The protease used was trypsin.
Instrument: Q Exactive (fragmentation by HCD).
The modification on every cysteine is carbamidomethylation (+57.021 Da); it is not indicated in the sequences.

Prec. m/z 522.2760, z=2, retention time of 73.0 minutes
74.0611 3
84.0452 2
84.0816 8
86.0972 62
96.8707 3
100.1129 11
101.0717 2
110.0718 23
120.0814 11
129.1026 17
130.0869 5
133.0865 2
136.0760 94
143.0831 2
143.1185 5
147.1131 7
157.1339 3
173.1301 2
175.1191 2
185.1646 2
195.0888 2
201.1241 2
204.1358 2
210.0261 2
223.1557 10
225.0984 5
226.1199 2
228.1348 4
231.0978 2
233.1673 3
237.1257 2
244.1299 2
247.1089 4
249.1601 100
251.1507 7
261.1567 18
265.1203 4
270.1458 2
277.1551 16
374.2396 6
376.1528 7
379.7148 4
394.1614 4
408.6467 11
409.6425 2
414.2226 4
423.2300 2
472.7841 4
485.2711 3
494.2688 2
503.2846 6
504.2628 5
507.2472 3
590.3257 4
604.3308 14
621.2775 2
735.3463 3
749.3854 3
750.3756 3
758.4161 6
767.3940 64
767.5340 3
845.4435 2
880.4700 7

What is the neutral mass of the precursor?
1042.537 Da, from (m/z − 1.00728) × 2.

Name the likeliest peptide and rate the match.
YIYTELNK
ID confidence: 99%

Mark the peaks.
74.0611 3 imm T
84.0452 2 imm E-H2O
84.0816 8 imm K-NH3
86.0972 62 imm L/I
96.8707 3 ?
100.1129 11 ?
101.0717 2 ?
110.0718 23 ?
120.0814 11 ?
129.1026 17 y1-H2O
130.0869 5 y1-NH3
133.0865 2 ?
136.0760 94 imm Y
143.0831 2 ?
143.1185 5 ?
147.1131 7 y1
157.1339 3 ?
173.1301 2 ?
175.1191 2 ?
185.1646 2 ?
195.0888 2 ?
201.1241 2 ?
204.1358 2 ?
210.0261 2 ?
223.1557 10 ?
225.0984 5 ?
226.1199 2 ?
228.1348 4 internal LN
231.0978 2 internal TE
233.1673 3 ?
237.1257 2 internal YT-CO
244.1299 2 y2-NH3
247.1089 4 internal YT-H2O
249.1601 100 a2
251.1507 7 ?
261.1567 18 y2
265.1203 4 internal YT
270.1458 2 ?
277.1551 16 b2
374.2396 6 y3
376.1528 7 internal YTE-H2O
379.7148 4 ?
394.1614 4 internal YTE
408.6467 11 ?
409.6425 2 ?
414.2226 4 ?
423.2300 2 ?
472.7841 4 ?
485.2711 3 y4-H2O
494.2688 2 ?
503.2846 6 y4
504.2628 5 ?
507.2472 3 internal IYTE
590.3257 4 ?
604.3308 14 y5
621.2775 2 ?
735.3463 3 ?
749.3854 3 y6-H2O
750.3756 3 ?
758.4161 6 ?
767.3940 64 y6
767.5340 3 ?
845.4435 2 ?
880.4700 7 ?